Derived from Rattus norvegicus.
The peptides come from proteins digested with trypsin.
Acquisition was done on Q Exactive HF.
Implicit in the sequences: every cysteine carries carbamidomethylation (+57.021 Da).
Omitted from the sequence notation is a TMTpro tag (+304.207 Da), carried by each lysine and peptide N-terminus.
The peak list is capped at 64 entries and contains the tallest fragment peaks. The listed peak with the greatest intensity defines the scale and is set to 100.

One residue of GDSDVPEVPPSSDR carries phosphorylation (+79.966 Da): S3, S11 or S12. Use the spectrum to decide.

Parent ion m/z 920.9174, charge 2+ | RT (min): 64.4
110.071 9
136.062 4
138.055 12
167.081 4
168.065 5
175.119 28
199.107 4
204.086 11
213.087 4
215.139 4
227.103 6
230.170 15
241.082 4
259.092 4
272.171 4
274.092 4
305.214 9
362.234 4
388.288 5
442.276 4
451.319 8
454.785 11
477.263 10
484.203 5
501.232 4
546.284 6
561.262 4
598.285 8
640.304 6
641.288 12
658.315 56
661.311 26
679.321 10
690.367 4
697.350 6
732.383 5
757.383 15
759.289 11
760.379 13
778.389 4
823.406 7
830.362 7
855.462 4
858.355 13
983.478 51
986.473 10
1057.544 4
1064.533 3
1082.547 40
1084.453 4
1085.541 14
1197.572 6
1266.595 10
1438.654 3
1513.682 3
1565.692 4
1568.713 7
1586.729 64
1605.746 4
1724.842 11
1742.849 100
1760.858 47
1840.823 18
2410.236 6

A fit to y6 at 658.315, y9 at 983.478 and y10 at 1082.547 is obtained with S3 and not with S11. It is S3, and not S12, that fits y6 at 658.315, y9 at 983.478 and y10 at 1082.547. The modification is on S3: GDS(ph)DVPEVPPSSDR.

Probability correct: 0.99
Peak assignments: y1 at 175.119, y5 at 561.262, y6 at 658.315, y7 at 757.383, y9 at 983.478, y10 at 1082.547, y11 at 1197.572, b1 at 362.234, b2 at 477.263, b4 at 759.289, b5 at 858.355, b7 at 1084.453, y6-H2O at 640.304, y6-NH3 at 641.288, y10-H2O at 1064.533, y12-H3PO4 at 1266.595, b3-H3PO4 at 546.284, b4-H3PO4 at 661.311, b5-H3PO4 at 760.379, b7-H3PO4 at 986.473, b8-H3PO4 at 1085.541, a5 at 830.362, prec at 1840.823, internal-PE-CO at 199.107, internal-PE at 227.103, internal-PPSSD at 484.203, intact tag at 305.214